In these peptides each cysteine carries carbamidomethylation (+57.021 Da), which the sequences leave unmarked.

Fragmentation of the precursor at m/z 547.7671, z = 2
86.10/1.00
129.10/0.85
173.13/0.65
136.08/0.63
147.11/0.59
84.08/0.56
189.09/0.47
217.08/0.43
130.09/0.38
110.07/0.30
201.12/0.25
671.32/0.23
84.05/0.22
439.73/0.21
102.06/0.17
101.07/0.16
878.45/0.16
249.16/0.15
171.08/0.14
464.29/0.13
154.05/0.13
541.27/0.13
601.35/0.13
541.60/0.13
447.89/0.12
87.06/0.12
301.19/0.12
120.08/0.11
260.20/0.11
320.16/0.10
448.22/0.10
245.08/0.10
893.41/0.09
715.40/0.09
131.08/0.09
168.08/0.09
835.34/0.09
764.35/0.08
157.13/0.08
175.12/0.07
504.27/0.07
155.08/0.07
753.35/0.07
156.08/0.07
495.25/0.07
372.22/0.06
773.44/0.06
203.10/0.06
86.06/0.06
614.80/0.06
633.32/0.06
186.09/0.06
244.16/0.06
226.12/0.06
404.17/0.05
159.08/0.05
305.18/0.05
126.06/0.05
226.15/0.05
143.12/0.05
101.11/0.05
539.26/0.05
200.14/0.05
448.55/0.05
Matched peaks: y1+ +K = 147.11, y2+ +L = 260.20, y4+ +GF = 464.29, y5+ +H = 601.35, y6+ +N = 715.40, y7+ +Y = 878.45, y7++ = 439.73, b2+ +SE = 217.08, b7+ = 835.34, y1-H2O+ = 129.10, y1-NH3+ = 130.09, y8-H2O++ = 495.25, a2+ = 189.09, prec-NH3++ = 539.26, imm(E-H2O) = 84.05, imm(K-NH3) = 84.08, imm(L/I) = 86.10, imm(N) = 87.06, imm(K) = 101.11, imm(E) = 102.06, imm(H) = 110.07, imm(F) = 120.08, imm(Y) = 136.08
Proposed peptide: SEYNHGFLK
Estimated confidence: very high, 99%
Monoisotopic mass: 1093.5193 Da; Explained intensity: 62%; Bond coverage: 6 of 8; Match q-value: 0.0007; Protein: Acid phosphatase (NEMVEDRAFT_v1g239170, A7RLP2); Protein positions: 210-218; Measured neutral mass: 1093.520 Da; Termini: one end was not made by the enzyme; Residues the ladder does not order: S1-E2, G6-F7

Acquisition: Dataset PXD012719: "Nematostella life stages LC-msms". Origin (species): Nematostella vectensis. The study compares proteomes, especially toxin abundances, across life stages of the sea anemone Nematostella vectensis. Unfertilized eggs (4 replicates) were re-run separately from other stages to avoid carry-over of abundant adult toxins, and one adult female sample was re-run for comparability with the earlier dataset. The digest was prepared with trypsin. The mass spectrometer used was Q Exactive, with HCD as the fragmentation method.